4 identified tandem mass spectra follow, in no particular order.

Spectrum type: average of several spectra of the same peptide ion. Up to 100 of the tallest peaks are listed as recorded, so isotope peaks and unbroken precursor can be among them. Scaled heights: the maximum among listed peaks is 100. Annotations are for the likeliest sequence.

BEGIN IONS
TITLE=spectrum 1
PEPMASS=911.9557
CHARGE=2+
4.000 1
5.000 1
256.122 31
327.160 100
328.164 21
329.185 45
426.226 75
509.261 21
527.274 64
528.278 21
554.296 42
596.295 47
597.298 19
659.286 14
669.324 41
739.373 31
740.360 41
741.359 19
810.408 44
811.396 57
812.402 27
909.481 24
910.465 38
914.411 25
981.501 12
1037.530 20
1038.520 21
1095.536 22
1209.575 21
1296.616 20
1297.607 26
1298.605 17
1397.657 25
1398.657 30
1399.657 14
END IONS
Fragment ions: [(329.185, "y3"), (554.296, "y6"), (669.324, "y7"), (740.360, "y8"), (811.396, "y9"), (981.501, "y11"), (1038.520, "y12"), (1095.536, "y13"), (1209.575, "y14"), (1296.616, "y15"), (1397.657, "y16"), (256.122, "b3"), (327.160, "b4"), (426.226, "b5"), (527.274, "b6"), (509.261, "b6-H2O"), (596.295, "b7-H2O"), (328.164, "b4 isotope"), (528.278, "b6 isotope"), (597.298, "b7-H2O isotope"), (741.359, "y8 isotope"), (812.402, "y9 isotope"), (1297.607, "y15 isotope"), (1298.605, "y15 2nd isotope"), (1398.657, "y16 isotope"), (1399.657, "y16 2nd isotope")]
Best match: [+42.0106]-AAAAVTSNGGAVAAN[+0.9840]GPAPGR
ID confidence: confident, 99%
Share of listed intensity explained: 82%

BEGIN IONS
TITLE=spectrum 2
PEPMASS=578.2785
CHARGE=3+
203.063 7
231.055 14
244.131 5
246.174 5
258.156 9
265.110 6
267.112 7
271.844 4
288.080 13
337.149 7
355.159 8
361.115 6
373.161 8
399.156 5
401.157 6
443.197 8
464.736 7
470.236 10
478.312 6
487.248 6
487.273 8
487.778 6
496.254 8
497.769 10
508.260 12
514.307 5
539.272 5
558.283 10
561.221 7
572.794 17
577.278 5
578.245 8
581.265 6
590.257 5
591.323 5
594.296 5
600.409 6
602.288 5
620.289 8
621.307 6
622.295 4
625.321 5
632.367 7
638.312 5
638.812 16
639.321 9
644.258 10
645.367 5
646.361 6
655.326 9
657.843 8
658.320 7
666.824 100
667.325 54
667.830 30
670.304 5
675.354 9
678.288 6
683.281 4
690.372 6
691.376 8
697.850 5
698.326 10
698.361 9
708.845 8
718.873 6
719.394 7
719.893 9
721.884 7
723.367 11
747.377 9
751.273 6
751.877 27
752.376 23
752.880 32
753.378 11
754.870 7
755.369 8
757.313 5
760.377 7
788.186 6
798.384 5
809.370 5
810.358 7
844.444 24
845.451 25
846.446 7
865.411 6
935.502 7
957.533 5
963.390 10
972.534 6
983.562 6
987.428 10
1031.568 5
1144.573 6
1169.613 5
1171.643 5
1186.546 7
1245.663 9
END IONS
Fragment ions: [(246.174, "y2"), (632.367, "y5"), (747.377, "y6"), (844.444, "y7"), (972.534, "y8"), (1144.573, "y10"), (572.794, "y10^2+"), (638.312, "y11^2+"), (666.824, "y12^2+"), (723.367, "y13^2+"), (751.877, "y14^2+"), (809.370, "y15^2+"), (231.055, "b2"), (288.080, "b3"), (401.157, "b4"), (644.258, "b12^2+"), (658.320, "y12-NH3^2+"), (203.063, "a2"), (373.161, "a4"), (361.115, "int GMGD"), (399.156, "int PDW"), (667.325, "y12^2+ isotope"), (667.830, "y12^2+ 2nd isotope"), (752.376, "y14^2+ isotope"), (752.880, "y14^2+ 2nd isotope"), (753.378, "y14^2+ 3rd isotope"), (845.451, "y7 isotope"), (846.446, "y7 2nd isotope")]
Best match: DDGLGMGDKPDWVTVK
ID confidence: confident, 99%
Share of listed intensity explained: 49%

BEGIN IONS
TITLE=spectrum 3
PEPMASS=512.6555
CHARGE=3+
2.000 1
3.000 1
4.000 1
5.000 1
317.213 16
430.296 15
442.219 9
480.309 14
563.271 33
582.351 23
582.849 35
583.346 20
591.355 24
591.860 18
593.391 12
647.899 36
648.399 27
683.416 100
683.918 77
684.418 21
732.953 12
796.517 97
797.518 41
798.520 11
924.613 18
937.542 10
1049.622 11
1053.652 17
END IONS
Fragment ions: [(317.213, "y3"), (430.296, "y4"), (796.517, "y8"), (924.613, "y9"), (1053.652, "y10"), (591.355, "y11^2+"), (647.899, "y12^2+"), (683.416, "y13^2+"), (732.953, "y14^2+"), (582.351, "y11-H2O^2+"), (582.849, "y11-NH3^2+"), (442.219, "int ALQE"), (480.309, "int PGLVI"), (593.391, "int PGLVIL"), (583.346, "y11-NH3^2+ isotope"), (591.860, "y11^2+ isotope"), (648.399, "y12^2+ isotope"), (683.918, "y13^2+ isotope"), (684.418, "y13^2+ 2nd isotope"), (797.518, "y8 isotope"), (798.520, "y8 2nd isotope")]
Best match: AVALQEKPGLVILGK
ID confidence: confident, 99%
Share of listed intensity explained: 92%

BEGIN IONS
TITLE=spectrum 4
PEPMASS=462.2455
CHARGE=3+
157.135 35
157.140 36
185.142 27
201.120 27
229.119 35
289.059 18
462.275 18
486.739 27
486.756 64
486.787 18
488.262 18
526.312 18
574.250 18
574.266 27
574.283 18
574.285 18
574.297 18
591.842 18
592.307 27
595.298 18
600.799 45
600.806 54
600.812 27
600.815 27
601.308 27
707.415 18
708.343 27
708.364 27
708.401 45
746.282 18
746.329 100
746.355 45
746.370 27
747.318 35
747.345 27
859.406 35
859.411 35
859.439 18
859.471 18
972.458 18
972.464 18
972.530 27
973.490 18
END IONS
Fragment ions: [(574.266, "y4"), (746.329, "y6"), (859.406, "y7"), (972.464, "y8"), (486.756, "y8^2+"), (600.806, "y10^2+"), (526.312, "b5"), (592.307, "y10-NH3^2+"), (157.135, "a2"), (601.308, "y10^2+ isotope")]
Best match: AIEVLLGDFHDR
ID confidence: fairly confident, 90%
Share of listed intensity explained: 33%

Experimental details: Derived from Zea mays. Fragmentation | CID.